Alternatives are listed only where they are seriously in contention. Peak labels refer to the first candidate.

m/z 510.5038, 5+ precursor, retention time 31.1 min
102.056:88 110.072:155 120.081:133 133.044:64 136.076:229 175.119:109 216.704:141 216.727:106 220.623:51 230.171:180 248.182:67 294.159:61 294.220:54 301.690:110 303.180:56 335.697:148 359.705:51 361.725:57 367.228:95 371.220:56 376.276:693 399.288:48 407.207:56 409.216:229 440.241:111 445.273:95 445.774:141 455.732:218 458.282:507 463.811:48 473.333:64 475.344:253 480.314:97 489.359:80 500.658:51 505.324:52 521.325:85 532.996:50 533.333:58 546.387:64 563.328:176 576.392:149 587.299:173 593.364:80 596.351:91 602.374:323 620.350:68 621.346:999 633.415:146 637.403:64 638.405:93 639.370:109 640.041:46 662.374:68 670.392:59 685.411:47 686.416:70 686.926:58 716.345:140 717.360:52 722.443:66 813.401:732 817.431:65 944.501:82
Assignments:
- 376.276: y1 +K(+229.16)
- 475.344: y2 +V
- 546.387: y3 +A
- 633.415: y4 +S
- 294.220: b1 2+ +(+229.16)-K(+229.16)
- 399.288: b3 2+ +PL
- 463.811: b4 2+ +E
- 521.325: b5 2+ +D
- 563.328: b8 3+ +EK(+229.16)C(+57.02)
- 596.351: b9 3+ +V
- 639.370: b10 3+ +E
- 102.056: immonium E
- 133.044: immonium C(cam)
- 230.171: whole tag
ID: (+229.16)-K(+229.16)PLEDEK(+229.16)C(+57.02)VESAVK(+229.16)
Est. probability: 0.99
Mods: a TMT 6/10/11-plex tag on the N-terminus, a TMT 6/10/11-plex tag on K1, a TMT 6/10/11-plex tag on K7, carbamidomethylation on C8 and a TMT 6/10/11-plex tag on K14
Elemental formula: C101[13C]16H198N22[15N]4O33S
Theoretical neutral mass: 2547.4754 Da
Precursor mass error: +2.8 ppm
Intensity explained: 23%
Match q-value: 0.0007
Species: Rattus norvegicus
Precursor neutral mass: 2547.483 Da
Residues the ladder does not order: P2-L3, E6-C8

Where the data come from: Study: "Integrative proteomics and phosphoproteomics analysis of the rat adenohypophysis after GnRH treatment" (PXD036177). Derived from Rattus norvegicus. Sample details: material: adenohypophysis; multiplexed conditions: negative control and GnRH (gonadorelin) treated. The digesting enzyme was trypsin. Peptides were fragmented with HCD and the spectra were recorded on Q Exactive HF.